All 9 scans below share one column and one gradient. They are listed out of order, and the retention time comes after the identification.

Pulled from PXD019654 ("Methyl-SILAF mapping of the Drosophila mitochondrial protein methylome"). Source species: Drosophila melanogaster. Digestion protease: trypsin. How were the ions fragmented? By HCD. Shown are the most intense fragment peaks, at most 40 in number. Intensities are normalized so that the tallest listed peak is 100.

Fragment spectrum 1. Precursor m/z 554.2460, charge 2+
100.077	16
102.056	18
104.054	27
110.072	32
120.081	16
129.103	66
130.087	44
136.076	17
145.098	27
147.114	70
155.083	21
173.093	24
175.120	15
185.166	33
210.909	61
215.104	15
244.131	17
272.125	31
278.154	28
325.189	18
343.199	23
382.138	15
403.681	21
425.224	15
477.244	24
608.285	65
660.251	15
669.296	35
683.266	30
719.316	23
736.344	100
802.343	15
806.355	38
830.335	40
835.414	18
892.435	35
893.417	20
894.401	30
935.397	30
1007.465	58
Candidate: ATEHDEFMK (very high, 99%)
Identified fragments: immonium E = 102.056, immonium M = 104.054, immonium H = 110.072, immonium F = 120.081, y1-H2O = 129.103, y1-NH3 = 130.087, a2 = 145.098, y1 = 147.114, b2-H2O = 155.083, b2 = 173.093, y2 = 278.154, internal EHD = 382.138, y6++ = 403.681, y3 = 425.224, y5 = 669.296, b6 = 683.266, a7 = 802.343, y6 = 806.355, b7 = 830.335, y7 = 935.397
RT: 53.9 min

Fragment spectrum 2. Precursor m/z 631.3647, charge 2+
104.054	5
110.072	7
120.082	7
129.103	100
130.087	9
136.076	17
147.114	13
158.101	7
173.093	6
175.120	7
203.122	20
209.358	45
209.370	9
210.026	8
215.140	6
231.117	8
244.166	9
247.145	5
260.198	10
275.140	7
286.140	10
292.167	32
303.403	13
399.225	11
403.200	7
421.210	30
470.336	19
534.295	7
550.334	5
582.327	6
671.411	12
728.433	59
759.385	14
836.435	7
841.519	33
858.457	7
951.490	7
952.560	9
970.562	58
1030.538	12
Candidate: YKEIGGGSPILK (very high, 99%)
Identified fragments: y1-H2O = 129.103, y1-NH3 = 130.087, immonium Y = 136.076, y1 = 147.114, y2 = 260.198, b2-NH3 = 275.140, b2 = 292.167, b3-H2O = 403.200, b3 = 421.210, y4 = 470.336, b4 = 534.295, y7 = 671.411, y8 = 728.433, y9 = 841.519, y10 = 970.562
RT: 74.2 min

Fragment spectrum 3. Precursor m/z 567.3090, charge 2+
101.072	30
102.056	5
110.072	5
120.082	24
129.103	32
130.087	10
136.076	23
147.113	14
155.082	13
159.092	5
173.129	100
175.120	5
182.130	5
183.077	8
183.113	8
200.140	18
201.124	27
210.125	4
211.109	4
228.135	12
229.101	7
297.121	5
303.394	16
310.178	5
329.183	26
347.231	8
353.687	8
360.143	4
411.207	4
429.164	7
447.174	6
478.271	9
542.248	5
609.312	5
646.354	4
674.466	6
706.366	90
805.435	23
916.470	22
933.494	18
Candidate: TVQVPMMSLK (very high, 99%)
Identified fragments: immonium Q = 101.072, y1-H2O = 129.103, y1-NH3 = 130.087, y1 = 147.113, a2 = 173.129, b2-H2O = 183.113, internal VQ-CO = 200.140, b2 = 201.124, internal VQ = 228.135, internal PM = 229.101, b3 = 329.183, y3 = 347.231, y6++ = 353.687, internal PMM = 360.143, internal PMMS = 447.174, y4 = 478.271, y5 = 609.312, y6 = 706.366, y7 = 805.435, y8-NH3 = 916.470, y8 = 933.494
RT: 103.7 min

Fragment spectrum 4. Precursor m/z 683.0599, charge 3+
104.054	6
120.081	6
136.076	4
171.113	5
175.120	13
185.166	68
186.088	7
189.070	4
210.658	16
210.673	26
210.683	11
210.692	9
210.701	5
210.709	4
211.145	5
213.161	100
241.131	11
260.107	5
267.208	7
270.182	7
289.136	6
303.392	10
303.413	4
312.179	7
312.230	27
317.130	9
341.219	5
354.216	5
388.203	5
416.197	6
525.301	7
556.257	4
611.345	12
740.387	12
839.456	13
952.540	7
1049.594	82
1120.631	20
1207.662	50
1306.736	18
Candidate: VLVLGAGMVSAPLVEWLHR (very high, 99%)
Identified fragments: immonium M = 104.054, internal LG = 171.113, y1 = 175.120, a2 = 185.166, internal GAG = 186.088, internal GM = 189.070, internal PL = 211.145, b2 = 213.161, internal AGM = 260.107, internal VLG = 270.182, y2 = 312.179, b3 = 312.230, internal GAGM = 317.130, internal VLGA = 341.219, y8++ = 525.301, y4 = 611.345, y5 = 740.387, y6 = 839.456, y7 = 952.540, y8 = 1049.594, y9 = 1120.631, y10 = 1207.662, y11 = 1306.736
RT: 141.1 min

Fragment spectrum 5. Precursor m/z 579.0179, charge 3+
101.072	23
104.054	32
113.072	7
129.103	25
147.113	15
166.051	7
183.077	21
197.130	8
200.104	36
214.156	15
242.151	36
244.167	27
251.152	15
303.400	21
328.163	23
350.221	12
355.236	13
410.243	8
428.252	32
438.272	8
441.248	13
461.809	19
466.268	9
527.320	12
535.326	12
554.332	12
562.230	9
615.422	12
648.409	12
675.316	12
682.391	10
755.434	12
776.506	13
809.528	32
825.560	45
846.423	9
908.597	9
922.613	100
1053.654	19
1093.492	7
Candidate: AQQILQMPPIVQIKK (very high, 99%)
Identified fragments: immonium Q = 101.072, immonium M = 104.054, y1-H2O = 129.103, y1 = 147.113, b2-NH3 = 183.077, b2 = 200.104, internal QI-CO = 214.156, internal QI = 242.151, b3 = 328.163, internal QIL = 355.236, internal PIVQ = 438.272, b4 = 441.248, y8++ = 461.809, internal PPIVQ = 535.326, b5 = 554.332, y5 = 615.422, internal PPIVQI = 648.409, b6 = 682.391, y7 = 825.560, y8 = 922.613, y9 = 1053.654
RT: 113.4 min

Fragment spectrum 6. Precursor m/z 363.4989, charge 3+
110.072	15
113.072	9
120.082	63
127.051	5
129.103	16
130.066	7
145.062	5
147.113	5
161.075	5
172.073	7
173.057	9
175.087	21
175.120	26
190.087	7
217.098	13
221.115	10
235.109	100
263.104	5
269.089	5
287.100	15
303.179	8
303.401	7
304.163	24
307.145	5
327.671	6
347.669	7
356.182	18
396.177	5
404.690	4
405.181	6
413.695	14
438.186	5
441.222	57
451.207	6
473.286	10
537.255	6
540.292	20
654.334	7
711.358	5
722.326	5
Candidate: DFDGNVHER (very high, 99%)
Identified fragments: immonium H = 110.072, immonium F = 120.082, internal DG-CO = 145.062, internal GN = 172.073, internal DG = 173.057, y1 = 175.120, y3++ = 221.115, a2 = 235.109, b2 = 263.104, internal DGN = 287.100, y2 = 304.163, y5++ = 327.671, y6-NH3++ = 347.669, y6++ = 356.182, y7-H2O++ = 404.690, y7-NH3++ = 405.181, y7++ = 413.695, y3 = 441.222, y4 = 540.292, y5 = 654.334, y6 = 711.358
RT: 49.5 min

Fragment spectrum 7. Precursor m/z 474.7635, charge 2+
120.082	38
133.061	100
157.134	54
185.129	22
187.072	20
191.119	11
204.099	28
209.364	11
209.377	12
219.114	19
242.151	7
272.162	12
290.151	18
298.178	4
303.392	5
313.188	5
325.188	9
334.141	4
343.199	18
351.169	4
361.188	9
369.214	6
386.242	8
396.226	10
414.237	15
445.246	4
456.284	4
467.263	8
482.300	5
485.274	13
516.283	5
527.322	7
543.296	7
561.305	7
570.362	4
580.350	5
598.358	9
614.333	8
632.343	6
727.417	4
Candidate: AITGLAAFAN (very high, 99%)
Identified fragments: immonium F = 120.082, y1 = 133.061, a2 = 157.134, b2 = 185.129, y2-NH3 = 187.072, internal AF-CO = 191.119, y2 = 204.099, internal AF = 219.114, internal GLA = 242.151, internal ITG = 272.162, internal AAF = 290.151, internal GLAA = 313.188, b4-H2O = 325.188, y3-NH3 = 334.141, b4 = 343.199, y3 = 351.169, internal AAFA = 361.188, b5 = 456.284, b6 = 527.322, a7 = 570.362, b7-H2O = 580.350, b7 = 598.358, b8-H2O = 727.417
RT: 110.4 min

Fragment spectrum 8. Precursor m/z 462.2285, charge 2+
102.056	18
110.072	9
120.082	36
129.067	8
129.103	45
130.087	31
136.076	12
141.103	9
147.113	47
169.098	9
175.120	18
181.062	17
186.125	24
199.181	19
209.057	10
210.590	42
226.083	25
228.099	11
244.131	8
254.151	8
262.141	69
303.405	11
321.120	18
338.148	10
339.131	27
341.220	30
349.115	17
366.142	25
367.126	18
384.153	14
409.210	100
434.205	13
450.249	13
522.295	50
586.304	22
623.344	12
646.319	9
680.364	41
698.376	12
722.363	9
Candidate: ENGTIFDK (very high, 99%)
Identified fragments: a1 = 102.056, immonium F = 120.082, y1-H2O = 129.103, y1-NH3 = 130.087, y1 = 147.113, b2-H2O = 226.083, y2-H2O = 244.131, y2 = 262.141, b4-H2O = 384.153, y3 = 409.210, y4 = 522.295, y5 = 623.344, y6 = 680.364
RT: 66.7 min

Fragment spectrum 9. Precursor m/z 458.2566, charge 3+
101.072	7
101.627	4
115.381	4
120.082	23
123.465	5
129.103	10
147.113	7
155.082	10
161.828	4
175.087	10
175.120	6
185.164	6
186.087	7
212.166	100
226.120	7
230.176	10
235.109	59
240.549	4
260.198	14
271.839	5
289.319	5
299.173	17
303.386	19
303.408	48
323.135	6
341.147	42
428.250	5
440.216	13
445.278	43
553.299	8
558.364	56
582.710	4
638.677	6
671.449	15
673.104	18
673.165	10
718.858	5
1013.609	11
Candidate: DFPGADVILGQLK (very high, 99%)
Identified fragments: immonium Q = 101.072, immonium F = 120.082, y1-H2O = 129.103, y1 = 147.113, internal PGA = 226.120, a2 = 235.109, y2 = 260.198, internal LGQ = 299.173, internal PGAD = 341.147, y4-NH3 = 428.250, internal PGADV = 440.216, y4 = 445.278, internal PGADVI = 553.299, y5 = 558.364, y6 = 671.449, y10 = 1013.609
RT: 135.2 min